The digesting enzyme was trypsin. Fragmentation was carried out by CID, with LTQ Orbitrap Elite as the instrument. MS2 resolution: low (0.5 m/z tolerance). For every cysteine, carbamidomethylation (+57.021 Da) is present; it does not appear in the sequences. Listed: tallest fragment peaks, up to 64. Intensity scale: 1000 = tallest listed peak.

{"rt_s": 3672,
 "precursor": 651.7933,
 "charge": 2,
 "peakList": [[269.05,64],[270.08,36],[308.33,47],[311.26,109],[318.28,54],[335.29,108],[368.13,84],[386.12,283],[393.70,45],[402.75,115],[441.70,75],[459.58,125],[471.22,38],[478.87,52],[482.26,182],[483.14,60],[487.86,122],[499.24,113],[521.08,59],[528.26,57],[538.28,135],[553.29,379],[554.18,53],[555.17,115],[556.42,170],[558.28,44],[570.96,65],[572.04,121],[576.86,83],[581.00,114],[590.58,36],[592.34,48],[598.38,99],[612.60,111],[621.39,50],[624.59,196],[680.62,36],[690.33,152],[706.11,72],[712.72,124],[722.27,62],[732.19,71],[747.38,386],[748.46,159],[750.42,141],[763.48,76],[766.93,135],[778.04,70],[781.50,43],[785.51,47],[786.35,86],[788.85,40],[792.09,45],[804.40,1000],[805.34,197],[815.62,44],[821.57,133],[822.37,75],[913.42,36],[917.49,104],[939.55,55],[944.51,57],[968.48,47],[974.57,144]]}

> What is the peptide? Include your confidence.
1) (fo)-NWGLGGHAFCR | fairly confident, 90%

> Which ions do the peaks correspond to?
804.40 is y7, 747.38 is y6, 553.29 is y4, 386.12 is b3, 805.34 is y7 13C, 482.26 is y3 or b4-17, 748.46 is y6 13C, 690.33 is y5, 974.57 is y9, 750.42 is b7, 538.28 is b5-18, 487.86 is y9(2+), 581.00 is y10(2+), 499.24 is b4, 335.29 is y2, 917.49 is y8, 786.35 is y7-18, 368.13 is b3-18, 528.26 is a5, 554.18 is y4 13C, 968.48 is b9, 471.22 is a4